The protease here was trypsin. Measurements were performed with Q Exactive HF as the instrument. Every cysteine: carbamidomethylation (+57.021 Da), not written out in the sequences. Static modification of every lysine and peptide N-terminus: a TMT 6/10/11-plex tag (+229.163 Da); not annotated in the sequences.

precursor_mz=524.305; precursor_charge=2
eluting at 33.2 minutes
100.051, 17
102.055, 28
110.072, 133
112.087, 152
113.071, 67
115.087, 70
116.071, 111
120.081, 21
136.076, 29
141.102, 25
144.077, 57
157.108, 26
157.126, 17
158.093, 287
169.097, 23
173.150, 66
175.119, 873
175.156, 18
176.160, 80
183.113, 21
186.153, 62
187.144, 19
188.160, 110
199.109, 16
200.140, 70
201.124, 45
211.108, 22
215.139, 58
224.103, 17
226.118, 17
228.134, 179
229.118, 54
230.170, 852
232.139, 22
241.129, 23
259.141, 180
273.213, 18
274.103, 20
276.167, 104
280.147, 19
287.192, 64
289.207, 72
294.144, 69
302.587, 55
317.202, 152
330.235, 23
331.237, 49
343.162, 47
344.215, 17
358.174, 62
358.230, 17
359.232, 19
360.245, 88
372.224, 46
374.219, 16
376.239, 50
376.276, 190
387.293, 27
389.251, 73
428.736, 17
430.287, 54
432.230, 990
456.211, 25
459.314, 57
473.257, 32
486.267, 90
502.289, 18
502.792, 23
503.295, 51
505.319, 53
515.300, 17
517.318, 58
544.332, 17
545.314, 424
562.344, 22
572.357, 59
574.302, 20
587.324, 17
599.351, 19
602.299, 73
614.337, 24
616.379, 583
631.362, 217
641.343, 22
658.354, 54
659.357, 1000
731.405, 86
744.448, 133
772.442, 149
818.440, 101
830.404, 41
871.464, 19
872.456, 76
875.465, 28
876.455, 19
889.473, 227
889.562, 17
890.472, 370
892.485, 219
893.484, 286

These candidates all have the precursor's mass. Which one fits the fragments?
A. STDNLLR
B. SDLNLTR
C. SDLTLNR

Choose B, SDLNLTR. How many b and y ions match? 3 for A, 11 for B and 7 for C.

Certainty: 98%
Peak labels: [(112.09, "imm. R-NH3"), (157.11, "y1-H2O"), (158.09, "y1-NH3"), (175.12, "y1"), (187.14, "internal LT-CO"), (200.14, "internal LN-CO"), (201.12, "internal DL-CO"), (215.14, "internal LT"), (228.13, "internal LN"), (229.12, "internal DL"), (230.17, "tag ion"), (259.14, "y2-NH3"), (276.17, "y2"), (289.21, "a1"), (317.20, "b1"), (343.16, "internal DLN"), (372.22, "y3-NH3"), (389.25, "y3"), (432.23, "b2"), (486.27, "y4-NH3"), (503.30, "y4"), (515.30, "precursor-H2O(2+)"), (517.32, "a3"), (545.31, "b3"), (599.35, "y5-NH3"), (616.38, "y5"), (631.36, "a4"), (641.34, "b4-H2O"), (659.36, "b4"), (731.41, "y6"), (744.45, "a5"), (772.44, "b5")]